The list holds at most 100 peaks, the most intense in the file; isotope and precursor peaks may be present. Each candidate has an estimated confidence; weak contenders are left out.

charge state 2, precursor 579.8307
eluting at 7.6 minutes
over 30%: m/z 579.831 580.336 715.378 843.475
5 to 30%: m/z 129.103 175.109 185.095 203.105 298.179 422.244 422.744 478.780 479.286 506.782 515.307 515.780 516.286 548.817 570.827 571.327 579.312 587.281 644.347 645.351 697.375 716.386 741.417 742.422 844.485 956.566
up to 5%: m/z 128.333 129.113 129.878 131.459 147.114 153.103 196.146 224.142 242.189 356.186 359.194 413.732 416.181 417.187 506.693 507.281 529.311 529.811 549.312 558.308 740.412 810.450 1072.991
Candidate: TTIKAERPDK [confident]
Chemical formula: C49H87N15O17
Calculated mass: 1157.6404 Da
Precursor error: +5.5 ppm
Bond coverage: 8 of 9
Protein: DUF2092 domain-containing protein (C3Y92_16470, A0A4P6I458)
Interpreted peaks: {"147.114": "y(1) +K", "359.194": "y(3) +PD", "515.307": "y(4) +R", "644.347": "y(5) +E", "715.378": "y(6) +A", "843.475": "y(7) +K", "422.244": "y(7) 2+", "956.566": "y(8) +I", "478.780": "y(8) 2+", "529.311": "y(9) 2+ +T", "203.105": "b(2) +TT", "506.782": "b(9) 2+", "129.103": "y(1)-H2O", "697.375": "y(6)-H2O", "413.732": "y(7)-NH3 2+", "185.095": "b(2)-H2O", "298.179": "b(3)-H2O", "175.109": "a(2)", "570.827": "p-H2O 2+", "579.831": "p 2+", "242.189": "internal IK", "422.744": "y(7) 2+ M+1", "479.286": "y(8) 2+ M+1", "507.281": "b(9) 2+ M+1", "529.811": "y(9) 2+ M+1", "571.327": "p-H2O 2+ M+1", "580.336": "p 2+ M+1", "645.351": "y(5) M+1", "716.386": "y(6) M+1", "844.485": "y(7) M+1"}

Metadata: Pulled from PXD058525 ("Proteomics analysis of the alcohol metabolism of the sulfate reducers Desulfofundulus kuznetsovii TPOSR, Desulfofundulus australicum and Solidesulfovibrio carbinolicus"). Recorded for this sample: material: cells; genotype: wild type; treatment: electron donor: methanol; dose: 20 mM; medium: sulfate basal medium with cobalt and vitamin B12; time: mid-exponential phase. The peptides come from proteins digested with trypsin. Fragmentation by HCD; spectra measured on Orbitrap Exploris 480.